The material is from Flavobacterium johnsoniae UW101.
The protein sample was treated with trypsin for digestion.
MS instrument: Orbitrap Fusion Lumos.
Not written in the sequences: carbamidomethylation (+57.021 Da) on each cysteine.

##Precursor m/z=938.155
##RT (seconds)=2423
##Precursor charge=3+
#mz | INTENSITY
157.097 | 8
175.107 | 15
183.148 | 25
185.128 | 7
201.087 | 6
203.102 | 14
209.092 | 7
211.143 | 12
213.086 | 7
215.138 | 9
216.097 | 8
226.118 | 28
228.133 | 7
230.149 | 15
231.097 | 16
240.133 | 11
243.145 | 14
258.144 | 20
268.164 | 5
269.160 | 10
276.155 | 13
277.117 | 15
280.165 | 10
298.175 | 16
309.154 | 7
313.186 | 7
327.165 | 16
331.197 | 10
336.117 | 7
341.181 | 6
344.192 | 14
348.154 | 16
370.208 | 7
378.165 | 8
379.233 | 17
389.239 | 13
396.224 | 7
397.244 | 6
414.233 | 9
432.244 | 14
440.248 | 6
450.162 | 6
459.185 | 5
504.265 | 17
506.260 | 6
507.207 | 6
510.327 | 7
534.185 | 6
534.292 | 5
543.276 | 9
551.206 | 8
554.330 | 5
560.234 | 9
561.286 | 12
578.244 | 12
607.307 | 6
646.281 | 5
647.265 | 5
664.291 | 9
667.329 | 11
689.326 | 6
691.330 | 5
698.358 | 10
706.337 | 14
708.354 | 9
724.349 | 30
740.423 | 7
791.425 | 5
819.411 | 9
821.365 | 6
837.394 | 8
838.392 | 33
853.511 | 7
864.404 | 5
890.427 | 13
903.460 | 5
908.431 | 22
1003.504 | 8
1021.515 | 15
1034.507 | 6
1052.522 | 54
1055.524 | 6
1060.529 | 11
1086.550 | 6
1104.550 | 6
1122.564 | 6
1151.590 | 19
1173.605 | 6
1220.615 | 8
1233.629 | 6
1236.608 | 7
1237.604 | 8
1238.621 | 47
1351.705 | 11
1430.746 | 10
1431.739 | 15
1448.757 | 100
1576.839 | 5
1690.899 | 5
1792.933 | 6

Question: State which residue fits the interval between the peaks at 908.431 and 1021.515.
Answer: The two peaks differ by 113.084; this matches leucine or isoleucine (L/I), residue mass 113.084.

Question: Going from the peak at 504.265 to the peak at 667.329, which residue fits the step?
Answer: A residue mass of 163.063, that of tyrosine (Y), matches the observed gap of 163.064.

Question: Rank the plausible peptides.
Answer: TTKTEFEAITNKPISVITNGYDIEK
Confidence: confident, 99%

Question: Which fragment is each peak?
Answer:
157.097,b3-H2O++
175.107,a2
183.148,internal PI-CO
185.128,internal AI
201.087,internal EA
203.102,b2
211.143,internal PI
213.086,internal TE-H2O
215.138,internal IT
216.097,internal TN
230.149,internal TK
231.097,internal TE
243.145,internal NK
258.144,y2-H2O
276.155,y2
277.117,internal EF
280.165,internal PIS-H2O
298.175,internal PIS
313.186,b3-H2O
331.197,b3
336.117,internal GYD
344.192,internal TNK
348.154,internal FEA
378.165,internal TEF
389.239,y3
397.244,internal PISV
414.233,b4-H2O
432.244,b4
450.162,internal NGYD
504.265,y4
506.260,internal KTEF
507.207,internal TEFE
510.327,internal PISVI
543.276,b5-H2O
561.286,b5
667.329,y5
691.330,b6-NH3
706.337,y6-H2O
708.354,b6
724.349,y6
821.365,y7-NH3
837.394,b7
838.392,y7
890.427,b8-H2O
908.431,b8
1003.504,b9-H2O
1021.515,b9
1034.507,y9-H2O
1052.522,y9
1104.550,b10-H2O
1122.564,b10
1151.590,y10
1220.615,y11-H2O
1236.608,b11
1237.604,b11 M+1
1238.621,y11
1351.705,y12
1430.746,y13-H2O
1431.739,y13-NH3
1448.757,y13
1576.839,y14
1690.899,y15

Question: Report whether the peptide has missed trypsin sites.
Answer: Cleavage was missed after K3, for a total of 1.

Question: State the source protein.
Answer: Alpha-glycosyltransferase-like protein Glycosyltransferase family 4 (Fjoh_2425, A5FH65), residues 213 to 237.

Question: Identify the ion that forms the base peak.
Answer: Identity of m/z 1448.757: y13 - the last 13 residues (PISVITNGYDIEK), charge 1+.